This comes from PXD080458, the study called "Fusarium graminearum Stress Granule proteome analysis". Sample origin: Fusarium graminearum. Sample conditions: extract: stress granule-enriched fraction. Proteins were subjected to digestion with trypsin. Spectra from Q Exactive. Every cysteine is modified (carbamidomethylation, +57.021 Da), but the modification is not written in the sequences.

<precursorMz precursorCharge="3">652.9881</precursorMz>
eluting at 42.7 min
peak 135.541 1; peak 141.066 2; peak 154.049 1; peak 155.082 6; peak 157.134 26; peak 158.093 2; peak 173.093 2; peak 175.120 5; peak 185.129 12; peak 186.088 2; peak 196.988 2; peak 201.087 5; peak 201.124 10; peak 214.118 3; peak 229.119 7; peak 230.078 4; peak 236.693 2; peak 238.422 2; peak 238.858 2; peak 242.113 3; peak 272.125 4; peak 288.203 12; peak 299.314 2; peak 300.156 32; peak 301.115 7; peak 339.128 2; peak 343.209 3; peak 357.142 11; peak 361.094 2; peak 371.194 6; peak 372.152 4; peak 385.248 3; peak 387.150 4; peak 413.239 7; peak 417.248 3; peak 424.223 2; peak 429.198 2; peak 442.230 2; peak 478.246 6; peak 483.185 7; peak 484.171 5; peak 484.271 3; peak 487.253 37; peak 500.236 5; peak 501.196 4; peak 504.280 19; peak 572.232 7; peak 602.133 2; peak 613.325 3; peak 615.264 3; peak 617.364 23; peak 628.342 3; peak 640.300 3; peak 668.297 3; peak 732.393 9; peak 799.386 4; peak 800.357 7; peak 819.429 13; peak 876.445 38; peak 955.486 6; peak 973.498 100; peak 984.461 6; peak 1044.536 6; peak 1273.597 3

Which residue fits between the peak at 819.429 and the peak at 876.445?
The gap comes to 57.016. The residue that fits is glycine (G), residue mass 57.021.

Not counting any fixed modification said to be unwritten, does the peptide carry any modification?
No, none.

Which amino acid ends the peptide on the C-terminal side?
Arginine (R).

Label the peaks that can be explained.
175.120 y1 | 288.203 y2 | 417.248 y3 | 504.280 y4 | 617.364 y5 | 732.393 y6 | 819.429 y7 | 876.445 y8 | 973.498 y9 | 487.253 y9^2 | 1044.536 y10 | 1273.597 y12 | 185.129 b2 | 300.156 b3 | 413.239 b4 | 484.271 b5 | 613.325 b6 | 799.386 b8 | 984.461 b10 | 158.093 y1-NH3 | 955.486 y9-H2O | 478.246 y9-H2O^2 | 157.134 a2 | 385.248 a4 | 155.082 internal PG | 173.093 internal AE-CO | 186.088 internal NA | 201.087 internal AE | 201.124 internal IS | 229.119 internal ID | 230.078 internal DN | 242.113 internal PGS | 272.125 internal AEA | 301.115 internal ADN | 357.142 internal PGSD | 372.152 internal ADNA | 387.150 internal AEAD | 429.198 internal DIAE

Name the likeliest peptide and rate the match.
AIDIAEADNAPGSDISEIR
Reliability: 99%

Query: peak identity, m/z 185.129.
m/z 185.129 is assigned as b2, that is, the first 2 residues (AI), charge 1+.

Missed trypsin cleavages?
None.

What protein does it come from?
ATP synthase mitochondrial F1 complex assembly factor 2 (FUG_LOCUS251763, A0A2H3H1P3, Gibberella zeae), residues 162 to 180.